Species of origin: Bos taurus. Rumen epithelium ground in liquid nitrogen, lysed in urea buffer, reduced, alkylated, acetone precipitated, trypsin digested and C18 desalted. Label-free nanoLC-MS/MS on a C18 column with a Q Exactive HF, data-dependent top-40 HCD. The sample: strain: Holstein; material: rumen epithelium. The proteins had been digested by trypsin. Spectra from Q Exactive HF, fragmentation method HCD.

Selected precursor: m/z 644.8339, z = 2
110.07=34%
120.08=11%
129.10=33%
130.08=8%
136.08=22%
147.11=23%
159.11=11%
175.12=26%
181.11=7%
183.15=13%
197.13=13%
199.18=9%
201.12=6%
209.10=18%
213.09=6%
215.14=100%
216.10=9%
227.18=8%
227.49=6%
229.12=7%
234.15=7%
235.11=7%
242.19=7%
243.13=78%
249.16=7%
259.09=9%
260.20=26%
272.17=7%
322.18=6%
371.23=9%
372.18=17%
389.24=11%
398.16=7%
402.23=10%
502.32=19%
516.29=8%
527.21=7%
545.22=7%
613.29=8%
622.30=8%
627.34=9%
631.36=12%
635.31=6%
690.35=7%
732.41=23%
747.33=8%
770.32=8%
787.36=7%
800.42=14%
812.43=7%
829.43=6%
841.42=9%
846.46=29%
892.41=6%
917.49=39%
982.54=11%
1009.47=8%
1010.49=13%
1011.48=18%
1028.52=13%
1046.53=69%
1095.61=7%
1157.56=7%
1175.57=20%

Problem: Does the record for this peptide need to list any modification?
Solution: No, there is none to report.

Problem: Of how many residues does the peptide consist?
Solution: Length: 11 residues.

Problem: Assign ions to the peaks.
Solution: 215.14 (a2); 243.13 (b2); 1046.53 (y9); 917.49 (y8); 129.10 (y1-H2O); 846.46 (y7); 260.20 (y2); 147.11 (y1); 732.41 (y6); 1175.57 (y10); 502.32 (y4); 372.18 (b3); 1028.52 (y9-H2O); 631.36 (y5); 389.24 (y3); 371.23 (y3-H2O); 259.09 (EE internal); 216.10 (NT internal); 130.08 (y1-NH3); 770.32 (b7-NH3); 1157.56 (y10-H2O); 787.36 (b7); 242.19 (y2-H2O); 829.43 (y7-NH3)

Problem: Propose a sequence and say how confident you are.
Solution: LEEANTELELK - 0.99

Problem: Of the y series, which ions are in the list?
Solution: y1, y2, y3, y4, y5, y6, y7, y8, y9 and y10.